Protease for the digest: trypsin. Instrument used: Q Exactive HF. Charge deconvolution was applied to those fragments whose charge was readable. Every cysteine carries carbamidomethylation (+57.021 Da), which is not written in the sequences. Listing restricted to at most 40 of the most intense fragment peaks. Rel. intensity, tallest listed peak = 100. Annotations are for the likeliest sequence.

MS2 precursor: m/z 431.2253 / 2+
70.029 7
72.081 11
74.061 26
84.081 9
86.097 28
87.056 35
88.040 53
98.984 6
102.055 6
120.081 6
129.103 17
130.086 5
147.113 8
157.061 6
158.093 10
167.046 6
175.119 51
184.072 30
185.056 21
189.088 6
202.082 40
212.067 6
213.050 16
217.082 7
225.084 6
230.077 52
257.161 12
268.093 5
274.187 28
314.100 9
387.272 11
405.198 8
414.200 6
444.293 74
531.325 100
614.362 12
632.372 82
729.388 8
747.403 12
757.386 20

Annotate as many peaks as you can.
175.12 y1, 274.19 y2, 387.27 y3, 444.29 y4, 531.33 y5, 632.37 y6, 747.40 y7, 230.08 b2, 158.09 y1-NH3, 257.16 y2-NH3, 614.36 y6-H2O, 729.39 y7-H2O, 212.07 b2-H2O, 213.05 b2-NH3, 314.10 b3-NH3, 87.06 a1, 202.08 a2, 189.09 int. TS, 217.08 int. DT, 72.08 imm. V, 74.06 imm. T, 86.10 imm. L/I, 88.04 imm. D

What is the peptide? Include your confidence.
NDTSGIVR - very strong

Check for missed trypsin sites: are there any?
None were missed.

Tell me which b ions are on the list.
b2.

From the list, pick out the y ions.
y1, y2, y3, y4, y5, y6 and y7.